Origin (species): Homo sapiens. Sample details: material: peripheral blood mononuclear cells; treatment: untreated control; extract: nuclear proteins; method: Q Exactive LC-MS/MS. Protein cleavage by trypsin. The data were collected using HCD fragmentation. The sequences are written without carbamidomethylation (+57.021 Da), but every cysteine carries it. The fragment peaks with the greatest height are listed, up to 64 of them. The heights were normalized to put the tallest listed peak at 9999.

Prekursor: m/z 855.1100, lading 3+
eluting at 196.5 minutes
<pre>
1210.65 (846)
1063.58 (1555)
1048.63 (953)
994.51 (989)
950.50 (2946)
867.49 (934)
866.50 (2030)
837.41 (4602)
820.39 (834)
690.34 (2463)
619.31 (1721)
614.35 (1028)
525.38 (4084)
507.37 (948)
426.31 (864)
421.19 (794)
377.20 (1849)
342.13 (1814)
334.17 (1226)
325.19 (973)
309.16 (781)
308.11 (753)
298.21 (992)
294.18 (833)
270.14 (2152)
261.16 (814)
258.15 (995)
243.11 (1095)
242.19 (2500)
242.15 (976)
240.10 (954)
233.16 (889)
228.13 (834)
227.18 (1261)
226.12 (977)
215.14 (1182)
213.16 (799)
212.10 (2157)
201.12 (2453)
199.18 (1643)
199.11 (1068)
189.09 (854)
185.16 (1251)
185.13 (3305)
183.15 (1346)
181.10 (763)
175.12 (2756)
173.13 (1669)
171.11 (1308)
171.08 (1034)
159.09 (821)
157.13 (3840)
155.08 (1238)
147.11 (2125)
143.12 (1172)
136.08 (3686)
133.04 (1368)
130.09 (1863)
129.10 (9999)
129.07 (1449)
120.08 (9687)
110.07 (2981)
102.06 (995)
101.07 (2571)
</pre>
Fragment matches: 147.11 y1; 377.20 y3; 619.31 y5; 690.34 y6; 837.41 y7; 950.50 y8; 1063.58 y9; 1210.65 y10; 185.13 b2; 298.21 b3; 426.31 b4; 525.38 b5; 866.50 b8; 129.10 y1-H2O; 130.09 y1-NH3; 258.15 y2-H2O; 820.39 y7-NH3; 507.37 b5-H2O; 157.13 a2; 171.11 int(PT-CO); 181.10 int(PT-H2O); 199.11 int(PT); 199.18 int(IL-CO); 227.18 int(IL); 233.16 int(FL-CO); 242.19 int(LK); 243.11 int(NQ); 261.16 int(FL); 308.11 int(CF); 342.13 int(PED); 421.19 int(CFL); 101.07 immonium Q; 102.06 immonium E; 120.08 immonium F; 133.04 immonium C(cam)
Best hit: AILKVPEDPTQ[Deamidated]CFLLFANQTEK (confidence 80%); AILKVPEDPTQCFLLFANQTEK selected as M+1 (confidence 20%)
The 1 Da shift has two readings: isotope or deamidation.
Species: Homo sapiens; Observed mass: 2562.308 Da